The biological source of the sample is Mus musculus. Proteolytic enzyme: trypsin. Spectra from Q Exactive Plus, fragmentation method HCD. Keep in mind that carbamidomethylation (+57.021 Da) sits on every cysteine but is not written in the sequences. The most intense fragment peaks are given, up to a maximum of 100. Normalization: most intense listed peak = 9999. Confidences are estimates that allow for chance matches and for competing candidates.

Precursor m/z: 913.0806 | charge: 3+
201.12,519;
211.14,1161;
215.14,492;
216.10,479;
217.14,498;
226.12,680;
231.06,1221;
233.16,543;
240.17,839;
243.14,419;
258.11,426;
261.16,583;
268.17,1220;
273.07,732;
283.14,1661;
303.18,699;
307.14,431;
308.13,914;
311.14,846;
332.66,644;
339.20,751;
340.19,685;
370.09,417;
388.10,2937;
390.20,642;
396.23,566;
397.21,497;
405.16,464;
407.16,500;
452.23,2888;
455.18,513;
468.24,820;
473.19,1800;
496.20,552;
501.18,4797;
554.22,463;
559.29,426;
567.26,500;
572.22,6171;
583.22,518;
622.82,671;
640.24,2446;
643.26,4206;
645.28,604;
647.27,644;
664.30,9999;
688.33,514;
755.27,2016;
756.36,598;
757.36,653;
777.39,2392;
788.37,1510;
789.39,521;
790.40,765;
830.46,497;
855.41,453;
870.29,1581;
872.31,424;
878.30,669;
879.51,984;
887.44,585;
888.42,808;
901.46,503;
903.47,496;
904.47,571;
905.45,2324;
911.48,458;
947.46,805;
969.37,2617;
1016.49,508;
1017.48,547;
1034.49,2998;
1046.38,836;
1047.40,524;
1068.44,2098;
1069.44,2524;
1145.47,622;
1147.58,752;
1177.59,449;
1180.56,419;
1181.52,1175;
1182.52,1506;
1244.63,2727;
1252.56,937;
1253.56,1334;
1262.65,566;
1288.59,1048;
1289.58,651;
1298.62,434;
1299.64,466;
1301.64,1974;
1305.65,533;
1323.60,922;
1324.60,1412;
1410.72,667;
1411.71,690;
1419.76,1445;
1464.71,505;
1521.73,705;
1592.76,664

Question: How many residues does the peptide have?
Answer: Length: 23 residues.

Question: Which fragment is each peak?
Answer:
- 452.23: y3+ +YNR
- 567.26: y4+ +D
- 664.30: y5+ +P
- 332.66: y5++
- 777.39: y6+ +L
- 905.45: y7+ +Q
- 1034.49: y8+ +E
- 1147.58: y9+ +I
- 1244.63: y10+ +P
- 622.82: y10++
- 1301.64: y11+ +G
- 1464.71: y12+ +Y
- 1521.73: y13+ +G
- 1592.76: y14+ +A
- 311.14: b2+ +YF
- 878.30: b6+
- 1046.38: b8+ +PA
- 1145.47: b9+ +V
- 647.27: y5-NH3+
- 887.44: y7-H2O+
- 888.42: y7-NH3+
- 1016.49: y8-H2O+
- 1017.48: y8-NH3+
- 788.37: y14-NH3++
- 283.14: a2+
- 268.17: int(PAV)
- 339.20: int(QLP)
- 340.19: int(PIE)
- 396.23: int(PAVAG)
- 397.21: int(GPIE)
- 468.24: int(PIEQ)
- 559.29: int(PAVAGY)

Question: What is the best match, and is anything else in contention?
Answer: YFYDQ(deam)CPAVAGYGPIEQLPDYNR
Reliability: 95%

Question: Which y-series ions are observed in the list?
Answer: y3, y4, y5, y6, y7, y8, y9, y10, y11, y12, y13 and y14.

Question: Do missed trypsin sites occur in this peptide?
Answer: It has none.

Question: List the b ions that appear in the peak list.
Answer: b2, b6, b8 and b9.